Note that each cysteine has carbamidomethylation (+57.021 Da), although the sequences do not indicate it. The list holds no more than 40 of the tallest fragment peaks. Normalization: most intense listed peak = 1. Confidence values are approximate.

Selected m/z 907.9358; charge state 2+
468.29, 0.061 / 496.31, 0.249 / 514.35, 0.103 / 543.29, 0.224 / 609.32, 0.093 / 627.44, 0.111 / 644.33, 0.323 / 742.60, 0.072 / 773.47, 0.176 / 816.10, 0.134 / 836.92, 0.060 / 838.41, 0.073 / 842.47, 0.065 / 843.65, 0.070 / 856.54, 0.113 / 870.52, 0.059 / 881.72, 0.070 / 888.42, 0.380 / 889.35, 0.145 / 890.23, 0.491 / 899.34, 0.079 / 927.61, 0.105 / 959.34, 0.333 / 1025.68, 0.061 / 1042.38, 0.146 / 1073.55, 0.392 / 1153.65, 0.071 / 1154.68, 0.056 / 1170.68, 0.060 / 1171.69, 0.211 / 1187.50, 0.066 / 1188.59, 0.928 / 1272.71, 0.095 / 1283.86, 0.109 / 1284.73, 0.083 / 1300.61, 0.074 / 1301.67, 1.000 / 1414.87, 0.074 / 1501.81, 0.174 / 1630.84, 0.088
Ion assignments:
ion	m/z
y11	1301.67
y10	1188.59
y9	1073.55
y7	888.42
y8	959.34
y5	644.33
b5-H2O	496.31
y4	543.29
b11	1171.69
y6	773.47
y13 or b14	1501.81
y7+i	889.35
y14(2+)	816.10
b8	856.54
b6	627.44
b9	927.61
b5	514.35
b12	1272.71
b6-H2O	609.32
y14 or b15	1630.84
y12	1414.87
b8-H2O	838.41
b11-H2O	1153.65
b10-NH3	1025.68
y10-H2O	1170.68
y7-H2O	870.52
Potential peptides:
1. ALESIIDNADETTQER(+10) (0.99)
Molecular formula: C67[13C]6H121N17[15N]4O32
Precursor error: +0.1 ppm
Explained intensity: 79%
Bond coverage: 10 of 15
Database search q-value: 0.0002
Protein: 3-hydroxy-3-methylglutaryl coenzyme A synthase (mvaS, A0A0H3KAI2)
Residues: 243-258
Taxon: Staphylococcus aureus
Precursor neutral mass: 1813.857 Da

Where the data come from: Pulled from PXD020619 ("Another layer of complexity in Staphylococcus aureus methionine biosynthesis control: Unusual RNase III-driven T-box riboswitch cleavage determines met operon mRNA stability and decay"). In terms of species, the sample is from Staphylococcus aureus subsp. aureus str. Newman. The protein sample was treated with trypsin for digestion. The fragments were produced by CID. MS2 resolution: low (0.5 m/z tolerance).